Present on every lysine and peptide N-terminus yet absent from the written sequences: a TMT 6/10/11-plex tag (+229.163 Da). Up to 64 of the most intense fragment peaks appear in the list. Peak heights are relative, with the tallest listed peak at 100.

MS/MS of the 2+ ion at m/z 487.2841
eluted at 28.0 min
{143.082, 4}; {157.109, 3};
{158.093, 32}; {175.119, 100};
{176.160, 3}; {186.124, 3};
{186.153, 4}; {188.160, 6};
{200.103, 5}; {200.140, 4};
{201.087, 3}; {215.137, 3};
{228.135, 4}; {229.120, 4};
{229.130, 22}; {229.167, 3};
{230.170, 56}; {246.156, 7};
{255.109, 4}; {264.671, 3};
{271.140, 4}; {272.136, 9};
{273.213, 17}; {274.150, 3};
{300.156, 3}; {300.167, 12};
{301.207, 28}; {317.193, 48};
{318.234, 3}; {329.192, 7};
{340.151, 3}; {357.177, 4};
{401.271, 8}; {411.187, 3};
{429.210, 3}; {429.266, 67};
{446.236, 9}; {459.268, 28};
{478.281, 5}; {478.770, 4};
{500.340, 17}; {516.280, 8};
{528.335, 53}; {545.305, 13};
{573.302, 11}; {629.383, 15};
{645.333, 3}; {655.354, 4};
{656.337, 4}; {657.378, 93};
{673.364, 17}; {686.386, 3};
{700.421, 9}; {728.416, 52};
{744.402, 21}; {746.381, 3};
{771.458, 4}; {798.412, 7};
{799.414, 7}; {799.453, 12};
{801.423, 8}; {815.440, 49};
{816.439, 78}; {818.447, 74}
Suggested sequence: AQVEAAR
Assignment confidence: 0.99
Bonds covered: 6 of 6
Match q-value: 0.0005
Measured neutral mass: 972.554 Da
Peaks accounted for:
175.119 y1 +R
246.156 y2 +A
317.193 y3 +A
446.236 y4 +E
545.305 y5 +V
673.364 y6 +Q
301.207 b1 +A
429.266 b2 +Q
528.335 b3 +V
657.378 b4 +E
728.416 b5 +A
799.453 b6 +A
157.109 y1-H2O
158.093 y1-NH3
229.130 y2-NH3
300.167 y3-NH3
429.210 y4-NH3
655.354 y6-H2O
656.337 y6-NH3
273.213 a1
401.271 a2
500.340 a3
629.383 a4
700.421 a5
771.458 a6
478.281 precursor-H2O 2+
478.770 precursor-NH3 2+
143.082 internal AA
200.140 internal QV-CO
201.087 internal EA
228.135 internal QV
229.120 internal VE
300.156 internal VEA
357.177 internal QVE
230.170 tag ion

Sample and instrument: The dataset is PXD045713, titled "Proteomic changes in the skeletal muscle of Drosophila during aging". Taxonomy: Drosophila melanogaster. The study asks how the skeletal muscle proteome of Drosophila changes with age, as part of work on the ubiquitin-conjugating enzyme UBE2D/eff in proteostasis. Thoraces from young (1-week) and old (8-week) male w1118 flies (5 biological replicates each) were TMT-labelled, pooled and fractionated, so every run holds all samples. Sample details: run type: fraction series; strain: w1118; material: thorax (skeletal muscle), male; mixed conditions: age 1 week and 8 weeks; fraction: 2. The sample was digested using trypsin. Instrument: Orbitrap Fusion (fragmentation by HCD).